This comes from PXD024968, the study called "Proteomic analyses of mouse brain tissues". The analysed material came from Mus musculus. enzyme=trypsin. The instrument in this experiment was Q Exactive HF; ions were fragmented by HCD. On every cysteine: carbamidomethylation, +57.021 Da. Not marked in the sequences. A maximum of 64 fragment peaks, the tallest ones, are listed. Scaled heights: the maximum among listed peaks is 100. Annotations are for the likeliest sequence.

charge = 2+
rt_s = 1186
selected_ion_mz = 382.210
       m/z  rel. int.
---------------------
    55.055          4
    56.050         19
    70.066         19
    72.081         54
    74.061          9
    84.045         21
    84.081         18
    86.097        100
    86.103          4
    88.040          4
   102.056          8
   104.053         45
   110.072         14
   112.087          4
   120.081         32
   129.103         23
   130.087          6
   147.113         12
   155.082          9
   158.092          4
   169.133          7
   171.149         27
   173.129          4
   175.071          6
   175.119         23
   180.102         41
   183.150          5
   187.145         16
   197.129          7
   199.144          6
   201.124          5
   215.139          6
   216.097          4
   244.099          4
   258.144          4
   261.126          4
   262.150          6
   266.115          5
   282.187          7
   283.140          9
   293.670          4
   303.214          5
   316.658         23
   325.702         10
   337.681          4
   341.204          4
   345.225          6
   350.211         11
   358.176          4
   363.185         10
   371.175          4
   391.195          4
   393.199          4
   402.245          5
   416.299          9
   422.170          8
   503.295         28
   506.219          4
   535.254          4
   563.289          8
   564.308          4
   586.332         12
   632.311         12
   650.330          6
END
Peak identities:
V immonium: 72.081
a1: 74.061
L/I immonium: 86.097
M immonium: 104.053
R-17 immonium: 112.087
y1-17: 158.092
a2: 173.129
y1: 175.119
b2: 201.124
y2: 262.150
y3: 393.199
y5: 563.289
Potential peptides:
1. TVIGMSR | leaning
2. TVISMGR | doubtful
More than one sequence is compatible with the scan.
Observed mass: 762.405 Da